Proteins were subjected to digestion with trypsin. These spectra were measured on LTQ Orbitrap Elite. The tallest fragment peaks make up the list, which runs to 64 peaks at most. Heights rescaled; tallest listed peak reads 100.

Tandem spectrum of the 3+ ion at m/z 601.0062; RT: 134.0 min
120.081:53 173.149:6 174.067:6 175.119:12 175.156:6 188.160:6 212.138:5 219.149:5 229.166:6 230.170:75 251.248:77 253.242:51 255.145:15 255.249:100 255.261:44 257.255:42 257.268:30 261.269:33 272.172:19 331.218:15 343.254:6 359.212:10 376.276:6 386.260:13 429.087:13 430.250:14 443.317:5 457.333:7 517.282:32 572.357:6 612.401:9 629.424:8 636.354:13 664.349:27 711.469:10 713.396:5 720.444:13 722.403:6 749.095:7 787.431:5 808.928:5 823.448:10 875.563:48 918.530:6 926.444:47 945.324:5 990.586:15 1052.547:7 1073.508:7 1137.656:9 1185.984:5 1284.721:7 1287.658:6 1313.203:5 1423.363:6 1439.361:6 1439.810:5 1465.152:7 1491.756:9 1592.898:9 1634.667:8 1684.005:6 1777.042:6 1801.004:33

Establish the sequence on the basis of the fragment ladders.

The precursor has m/z 601.0062 and charge 3+, which gives a neutral mass of 1799.997 Da.

For the y series, read from the C-terminus and start from water plus a proton (19.018):
y1 175.119: +156.101 = R
y2 272.172: +97.053 = P
y3 629.424: +357.252 = K(+229.16)
y5 875.563: +246.139 = a gap that could be F + V
y6 990.586: +115.023 = D
y7 1137.656: +147.070 = F
y8 1284.721: +147.065 = F
Last y ion to whole peptide (MH+): 516.28 = a gap that could be T + W, after taking off the terminal +229.16

b series, read from the N-terminus, beginning at a proton (1.007):
b1 359.212: +358.205 = E with the terminal +229.16
b2 430.250: +71.038 = A
b3 517.282: +87.032 = S
b4 664.349: +147.067 = F
b6 926.444: +262.095 = a gap that could be D + F, or M + M
b7 1073.508: +147.064 = F

Between the cleavages of b 1073.508 and y 629.424, by the precursor mass: 99.08 = V

The matching peptide is (tmt)-EASFFDFVK(tmt)PR; 1799.998 Da is its calculated mass.

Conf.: near certain, 99%
Fragment annotation: 175.119 (y1), 272.172 (y2), 629.424 (y3), 875.563 (y5), 990.586 (y6), 1137.656 (y7), 1284.721 (y8), 359.212 (b1), 430.250 (b2), 517.282 (b3), 664.349 (b4), 926.444 (b6), 1073.508 (b7), 255.145 (y2-NH3), 612.401 (y3-NH3), 711.469 (y4-NH3), 713.396 (y10-NH3²⁺), 331.218 (a1), 636.354 (a4), 1801.004 (parent), 120.081 (imm(F)), 230.170 (whole tag)